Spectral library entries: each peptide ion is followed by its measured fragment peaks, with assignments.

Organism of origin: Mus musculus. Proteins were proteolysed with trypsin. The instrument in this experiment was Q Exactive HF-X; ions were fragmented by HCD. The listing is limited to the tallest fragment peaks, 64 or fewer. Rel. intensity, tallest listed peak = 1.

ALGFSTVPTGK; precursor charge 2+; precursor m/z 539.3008
84.045		0.03
84.081		0.07 <immonium K-NH3>
86.097		0.60 <immonium L/I>
88.040		0.01
120.081		0.24 <immonium F>
129.102		0.09 <y1-H2O>
136.076		0.12
157.134		1.00 <a2>
177.102		0.14 <int GF-CO>
185.129		0.39 <b2>
204.134		0.08 <y2>
205.097		0.05 <int GF>
215.539		0.03
242.150		0.20 <b3>
244.166		0.09
305.181		0.03 <y3>
347.137		0.03
357.155		0.03
361.225		0.06
375.164		0.06
384.224		0.09 <y4-H2O>
402.234		0.88 <y4>
444.237		0.01
456.223		0.02
464.248		0.03
474.235		0.04
501.304		0.07 <y5>
508.776		0.04
521.230		0.02
574.264		0.03
589.318		0.02
602.351		0.07 <y6>
644.832		0.02
687.351		0.02
689.384		0.25 <y7>
733.390		0.01
734.384		0.03
746.382		0.01
833.447		0.02
836.447		0.05 <y8>
875.456		0.02 <y9-H2O>
893.471		0.25 <y9>
Assignment confidence: near certain